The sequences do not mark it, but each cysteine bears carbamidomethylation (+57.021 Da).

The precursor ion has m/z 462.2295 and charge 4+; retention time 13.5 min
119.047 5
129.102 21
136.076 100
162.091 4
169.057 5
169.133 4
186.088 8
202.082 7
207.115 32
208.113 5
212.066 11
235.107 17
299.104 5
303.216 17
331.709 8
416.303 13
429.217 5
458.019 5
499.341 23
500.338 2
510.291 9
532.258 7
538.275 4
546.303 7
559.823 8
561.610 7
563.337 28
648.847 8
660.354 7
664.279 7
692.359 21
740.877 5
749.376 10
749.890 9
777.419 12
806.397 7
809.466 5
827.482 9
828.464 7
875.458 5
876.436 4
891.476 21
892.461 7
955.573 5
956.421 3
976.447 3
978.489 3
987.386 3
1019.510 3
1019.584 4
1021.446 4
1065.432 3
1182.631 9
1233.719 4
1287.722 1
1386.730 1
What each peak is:
y2 303.216
y3 416.303
y4 563.337
y5++ 331.709
y6 777.419
y7 891.476
y8 1019.584
y8++ 510.291
y9 1182.631
y10++ 648.847
y11++ 692.359
y12++ 749.376
y13++ 806.397
y14+++ 561.610
b2 235.107
b6 664.279
y1-H2O 129.102
y4-CH4SO 499.341
y4-NH3 546.303
y7-CH4SO 827.482
y8-CH4SO 955.573
y12-NH3++ 740.877
a2 207.115
internal AN 186.088
internal NS 202.082
immonium Y 136.076
Candidate: YANNSNYKNDVM[Oxidation]IRK
Probability: 99%
Mods: oxidation on M12
Elemental formula: C78H124N24O26S
Calculated monoisotopic mass: 1844.8839 Da
Share of listed intensity explained: 74%
Precursor neutral mass: 1844.889 Da
Residues whose order the peaks leave open: R14-K15

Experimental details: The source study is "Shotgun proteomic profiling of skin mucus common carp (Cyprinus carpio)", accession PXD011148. The sample material stems from Cyprinus carpio. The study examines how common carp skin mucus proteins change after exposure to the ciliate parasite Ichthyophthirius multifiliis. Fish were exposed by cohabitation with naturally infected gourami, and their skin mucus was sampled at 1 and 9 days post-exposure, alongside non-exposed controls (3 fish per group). Sample details: material: skin mucus; treatment: Ichthyophthirius multifiliis exposure by cohabitation; time: 9 days post-exposure; group: exposed 9 days. Protease used: trypsin. The data come from TripleTOF 5600.